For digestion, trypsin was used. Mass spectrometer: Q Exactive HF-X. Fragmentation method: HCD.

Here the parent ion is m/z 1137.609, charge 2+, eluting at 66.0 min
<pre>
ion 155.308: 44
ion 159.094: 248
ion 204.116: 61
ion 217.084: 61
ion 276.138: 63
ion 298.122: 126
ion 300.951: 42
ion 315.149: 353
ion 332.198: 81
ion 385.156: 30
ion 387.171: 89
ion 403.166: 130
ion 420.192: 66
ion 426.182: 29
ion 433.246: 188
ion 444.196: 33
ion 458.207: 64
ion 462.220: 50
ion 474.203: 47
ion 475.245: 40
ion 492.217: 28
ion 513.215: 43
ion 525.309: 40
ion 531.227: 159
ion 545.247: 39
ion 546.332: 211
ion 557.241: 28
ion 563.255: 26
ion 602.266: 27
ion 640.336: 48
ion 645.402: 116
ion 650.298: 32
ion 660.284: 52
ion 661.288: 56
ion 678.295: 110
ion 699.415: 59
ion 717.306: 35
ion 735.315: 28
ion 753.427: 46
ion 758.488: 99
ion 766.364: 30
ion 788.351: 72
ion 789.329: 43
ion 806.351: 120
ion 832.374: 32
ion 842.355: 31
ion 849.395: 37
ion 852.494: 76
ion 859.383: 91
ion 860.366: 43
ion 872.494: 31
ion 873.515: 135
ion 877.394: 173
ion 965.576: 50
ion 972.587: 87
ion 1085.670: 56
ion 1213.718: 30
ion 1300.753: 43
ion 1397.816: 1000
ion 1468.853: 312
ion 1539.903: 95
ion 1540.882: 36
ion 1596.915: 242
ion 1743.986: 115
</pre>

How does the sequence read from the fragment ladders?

Converting the precursor at m/z 1137.609 (2+) to neutral mass gives 2273.203 Da.

y series, C-terminal residue first, counted from water plus a proton (19.018):
y ion 332.198: +313.180 = an unassigned stretch
y ion 433.246: +101.048 = T
y ion 546.332: +113.086 = L/I
y ion 645.402: +99.070 = V
y ion 758.488: +113.086 = L/I
y ion 873.515: +115.027 = D
y ion 972.587: +99.072 = V
y ion 1085.670: +113.083 = L/I
y ion 1213.718: +128.048 = Q
y ion 1300.753: +87.035 = S
y ion 1397.816: +97.063 = P
y ion 1468.853: +71.037 = A
y ion 1539.903: +71.050 = A
y ion 1596.915: +57.012 = G
y ion 1743.986: +147.071 = F
From the last y ion to the intact peptide (MH+): 530.22 = an unassigned stretch

b series read N-terminus first; origin at a proton (1.007):
b2 217.084: +216.077 = tentatively C + L/I, or D + T, or E + S, order unknown
b3 403.166: +186.082 = W
b4 531.227: +128.061 = Q
b5 678.295: +147.068 = F
b6 735.315: +57.020 = G
b7 806.351: +71.036 = A
b8 877.394: +71.043 = A

From these steps alone: [gap 216.077]WQFGAAPSQLVDLVLT[gap 313.180]. L stands for leucine or isoleucine, which have the same mass.

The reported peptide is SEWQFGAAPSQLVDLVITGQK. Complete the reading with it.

SE accounts for the 216.077 gap (calc. 216.075).
GQK accounts for the 313.180 gap (calc. 313.175).
Total: 2273.169 Da calculated, 2273.203 Da from the precursor.

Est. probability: 99%
Marked peaks:
332.198 → y3
433.246 → y4
546.332 → y5
645.402 → y6
758.488 → y7
873.515 → y8
972.587 → y9
1085.670 → y10
1213.718 → y11
1300.753 → y12
1397.816 → y13
699.415 → y13^2
1468.853 → y14
1539.903 → y15
1596.915 → y16
1743.986 → y17
872.494 → y17^2
217.084 → b2
403.166 → b3
531.227 → b4
678.295 → b5
735.315 → b6
806.351 → b7
877.394 → b8
385.156 → b3-18
513.215 → b4-18
660.284 → b5-18
717.306 → b6-18
788.351 → b7-18
789.329 → b7-17
859.383 → b8-18
860.366 → b8-17
650.298 → a5
849.395 → a8
276.138 → internal-QF
315.149 → internal-WQ
426.182 → internal-EWQ-18
444.196 → internal-EWQ
462.220 → internal-WQF
525.309 → internal-PSQLV
640.336 → internal-PSQLVD
159.094 → W immonium